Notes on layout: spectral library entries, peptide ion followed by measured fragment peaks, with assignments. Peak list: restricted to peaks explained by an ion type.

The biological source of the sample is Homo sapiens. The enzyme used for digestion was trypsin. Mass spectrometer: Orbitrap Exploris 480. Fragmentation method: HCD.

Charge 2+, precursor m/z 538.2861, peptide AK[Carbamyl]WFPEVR
120.080	3	Imm-F
159.091	20	Imm-W
175.118	6	y1
209.091	2	int. PE-H2O
225.134	1	b2-H2O
226.118	11	b2-NH3
227.099	1	int. PE
243.144	30	b2
250.644	2	y4²⁺
274.186	14	y2
306.159	7	int. WF-CO
324.177	1	y5²⁺
334.154	3	int. WF
403.228	2	y3
408.704	4	y6-NH3²⁺
412.196	8	b3-NH3
429.221	6	b3
483.254	4	y4-NH3
500.280	61	y4
502.764	1	y7²⁺
629.332	1	y5-H2O
647.348	44	y5
784.366	1	b6-H2O
816.407	1	y6-NH3
833.426	100	y6
ID confidence: very likely